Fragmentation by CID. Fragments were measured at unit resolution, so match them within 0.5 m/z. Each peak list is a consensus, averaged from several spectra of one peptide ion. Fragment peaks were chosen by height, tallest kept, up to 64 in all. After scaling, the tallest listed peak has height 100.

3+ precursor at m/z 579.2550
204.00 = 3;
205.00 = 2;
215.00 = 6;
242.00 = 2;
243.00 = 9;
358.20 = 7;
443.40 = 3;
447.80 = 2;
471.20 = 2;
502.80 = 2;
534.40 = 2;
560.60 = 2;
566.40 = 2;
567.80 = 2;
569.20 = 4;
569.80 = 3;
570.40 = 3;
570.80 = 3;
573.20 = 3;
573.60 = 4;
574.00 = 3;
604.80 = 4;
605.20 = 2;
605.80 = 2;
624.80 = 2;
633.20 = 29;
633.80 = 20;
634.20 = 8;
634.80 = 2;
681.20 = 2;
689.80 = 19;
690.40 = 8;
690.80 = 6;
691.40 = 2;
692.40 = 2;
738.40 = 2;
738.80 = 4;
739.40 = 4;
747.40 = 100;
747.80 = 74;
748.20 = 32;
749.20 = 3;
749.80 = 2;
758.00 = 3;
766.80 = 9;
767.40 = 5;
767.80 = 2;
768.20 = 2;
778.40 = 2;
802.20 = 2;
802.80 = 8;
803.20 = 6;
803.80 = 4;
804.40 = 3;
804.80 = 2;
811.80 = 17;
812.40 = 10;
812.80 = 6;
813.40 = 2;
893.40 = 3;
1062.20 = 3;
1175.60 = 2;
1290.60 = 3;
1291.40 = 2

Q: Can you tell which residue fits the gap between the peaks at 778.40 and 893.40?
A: For a gap of 115.00, the match is aspartate (D), with residue mass 115.03.

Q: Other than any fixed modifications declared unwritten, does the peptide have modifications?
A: None.

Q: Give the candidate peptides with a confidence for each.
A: IEDLGADEDEDSKDGK - 0.99

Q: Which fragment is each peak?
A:
m/z 204.00: y2
m/z 534.40: y5
m/z 778.40: y7
m/z 893.40: y8
m/z 569.20: y10^2+
m/z 604.80: y11^2+
m/z 633.20: y12^2+
m/z 689.80: y13^2+
m/z 747.40: y14^2+
m/z 811.80: y15^2+
m/z 243.00: b2
m/z 358.20: b3
m/z 471.20: b4
m/z 766.80: b14^2+
m/z 802.80: y15-H2O^2+

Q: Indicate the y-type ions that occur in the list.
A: y2, y5, y7, y8, y10, y11, y12, y13, y14 and y15.